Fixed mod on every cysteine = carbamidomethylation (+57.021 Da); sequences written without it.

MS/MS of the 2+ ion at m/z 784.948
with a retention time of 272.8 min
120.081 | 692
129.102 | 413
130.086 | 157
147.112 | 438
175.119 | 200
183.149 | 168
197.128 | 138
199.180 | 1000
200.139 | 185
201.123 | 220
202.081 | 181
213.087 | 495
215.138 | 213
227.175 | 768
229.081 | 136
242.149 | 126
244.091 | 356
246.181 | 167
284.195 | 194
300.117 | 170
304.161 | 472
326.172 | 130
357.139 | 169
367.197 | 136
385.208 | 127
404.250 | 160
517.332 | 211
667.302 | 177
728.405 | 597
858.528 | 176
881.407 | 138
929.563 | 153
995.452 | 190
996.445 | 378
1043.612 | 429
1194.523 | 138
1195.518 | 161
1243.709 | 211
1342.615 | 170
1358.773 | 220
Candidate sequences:
  LPDSLNAEIVLGTVK (99%)
Modifications: none
Elemental formula: C70H121N17O23
Intensity explained: 35%
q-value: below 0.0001
Protein match: U5 small nuclear ribonucleoprotein 200 kDa helicase (TRIADDRAFT_51100, B3SBW2)
Location: 896-910
Residues the ladder does not order: S4-L5, E8-V10, G12-T13
Fragment matches: {"y1": 147.112, "y2": 246.181, "y4": 404.250, "y5": 517.332, "y8": 858.528, "y9": 929.563, "y10": 1043.612, "y12": 1243.709, "y13": 1358.773, "y14++": 728.405, "b3": 326.172, "y1-H2O": 129.102, "y1-NH3": 130.086, "a2": 183.149, "PDS internal": 300.117}

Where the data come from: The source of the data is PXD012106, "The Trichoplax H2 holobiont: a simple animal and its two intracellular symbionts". The analysed material came from Trichoplax sp. H2. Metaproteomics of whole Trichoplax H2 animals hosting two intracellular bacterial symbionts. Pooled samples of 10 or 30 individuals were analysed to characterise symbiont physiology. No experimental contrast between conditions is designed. Peptides were produced with trypsin as the protease. Instrument: Q Exactive, HCD.